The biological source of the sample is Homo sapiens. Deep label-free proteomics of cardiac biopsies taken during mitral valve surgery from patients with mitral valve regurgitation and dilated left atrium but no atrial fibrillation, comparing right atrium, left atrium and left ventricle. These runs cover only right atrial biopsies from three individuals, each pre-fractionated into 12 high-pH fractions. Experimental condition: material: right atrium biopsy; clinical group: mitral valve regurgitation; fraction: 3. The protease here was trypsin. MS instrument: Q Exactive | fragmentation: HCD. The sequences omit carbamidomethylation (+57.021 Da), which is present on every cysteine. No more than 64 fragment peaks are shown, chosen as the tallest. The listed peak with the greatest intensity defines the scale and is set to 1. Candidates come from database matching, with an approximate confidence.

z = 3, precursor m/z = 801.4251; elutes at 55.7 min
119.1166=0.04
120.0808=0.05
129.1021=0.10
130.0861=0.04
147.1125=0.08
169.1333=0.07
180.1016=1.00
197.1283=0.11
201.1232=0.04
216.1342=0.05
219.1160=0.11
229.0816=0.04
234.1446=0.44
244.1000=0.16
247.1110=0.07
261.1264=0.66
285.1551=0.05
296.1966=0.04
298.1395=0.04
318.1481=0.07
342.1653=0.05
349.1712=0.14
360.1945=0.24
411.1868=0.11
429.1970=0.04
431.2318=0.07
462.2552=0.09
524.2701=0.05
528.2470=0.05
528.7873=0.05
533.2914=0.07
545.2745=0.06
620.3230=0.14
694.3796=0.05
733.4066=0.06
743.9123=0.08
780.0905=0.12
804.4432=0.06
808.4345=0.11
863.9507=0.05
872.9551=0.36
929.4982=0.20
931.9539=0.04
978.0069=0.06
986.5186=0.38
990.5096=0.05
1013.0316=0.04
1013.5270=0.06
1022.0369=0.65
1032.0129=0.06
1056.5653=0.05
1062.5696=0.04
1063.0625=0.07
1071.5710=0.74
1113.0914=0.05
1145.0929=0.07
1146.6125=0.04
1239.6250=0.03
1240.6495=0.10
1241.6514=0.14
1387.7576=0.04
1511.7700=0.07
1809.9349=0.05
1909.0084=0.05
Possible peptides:
#1 IM[+15.9949]VANIEEVLQRGEALSALDSK [very high, 99%]
PTMs: oxidation on M2; Chemical formula: C102H176N28O36S; Precursor mass error: +0.5 ppm; Explained intensity: 73%; Protein: Vesicle-trafficking protein SEC22b (SEC22B, O75396); Residues: 148-169; Precursor neutral mass: 2401.253 Da
Assignments: 147.1125 = y1, 234.1446 = y2, 349.1712 = y3, 462.2552 = y4, 533.2914 = y5, 620.3230 = y6, 733.4066 = y7, 804.4432 = y8, 990.5096 = y10, 1146.6125 = y11, 1387.7576 = y13, 694.3796 = y13²⁺, 743.9123 = y14²⁺, 808.4345 = y15²⁺, 872.9551 = y16²⁺, 929.4982 = y17²⁺, 986.5186 = y18²⁺, 1022.0369 = y19²⁺, 1071.5710 = y20²⁺, 1145.0929 = y21²⁺, 261.1264 = b2, 360.1945 = b3, 431.2318 = b4, 545.2745 = b5, 129.1021 = y1-H2O, 130.0861 = y1-NH3, 216.1342 = y2-H2O, 863.9507 = y16-H2O²⁺, 978.0069 = y18-NH3²⁺, 1013.0316 = y19-H2O²⁺, 1013.5270 = y19-NH3²⁺, 1062.5696 = y20-H2O²⁺, 1063.0625 = y20-NH3²⁺, 1113.0914 = y21-CH4SO²⁺, 197.1283 = b2-CH4SO, 296.1966 = b3-CH4SO, 528.2470 = b5-NH3, 1239.6250 = b11-NH3, 780.0905 = prec-CH4SO³⁺, 201.1232 = int. LS, 219.1160 = int. M[+15.9949]V-CO, 247.1110 = int. M[+15.9949]V, 285.1551 = int. VAN, 318.1481 = int. M[+15.9949]VA